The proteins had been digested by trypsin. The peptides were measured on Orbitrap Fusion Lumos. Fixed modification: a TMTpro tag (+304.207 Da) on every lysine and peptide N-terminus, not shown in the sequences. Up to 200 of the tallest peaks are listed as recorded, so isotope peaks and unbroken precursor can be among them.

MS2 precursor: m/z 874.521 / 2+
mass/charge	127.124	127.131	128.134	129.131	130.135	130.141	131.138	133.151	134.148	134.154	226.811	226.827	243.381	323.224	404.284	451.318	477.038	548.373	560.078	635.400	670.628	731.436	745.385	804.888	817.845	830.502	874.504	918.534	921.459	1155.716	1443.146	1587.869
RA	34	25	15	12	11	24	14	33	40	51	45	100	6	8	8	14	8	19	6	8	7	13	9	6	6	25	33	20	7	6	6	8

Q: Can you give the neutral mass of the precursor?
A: 1747.027 Da, found by subtracting 1.00728 from the m/z and multiplying the difference by 2.

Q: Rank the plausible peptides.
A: VNGGVVPWSPK
Probability correct: 99%

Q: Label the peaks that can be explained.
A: tag reporter = 127.124, tag reporter = 127.131, tag reporter = 128.134, tag reporter = 129.131, tag reporter = 130.135, tag reporter = 130.141, tag reporter = 131.138, tag reporter = 133.151, tag reporter = 134.148, tag reporter = 134.154, b1 = 404.284, y1 = 451.318, y2 = 548.373, y3 = 635.400, b5 = 731.436, b6 = 830.502, y5 = 918.534

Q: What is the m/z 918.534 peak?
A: The peak at m/z 918.534 comes from y5, that is, the last 5 residues (PWSPK), charge 1+.

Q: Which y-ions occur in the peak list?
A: y1, y2, y3 and y5.

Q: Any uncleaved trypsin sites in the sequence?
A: None.

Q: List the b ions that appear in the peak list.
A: b1, b5 and b6.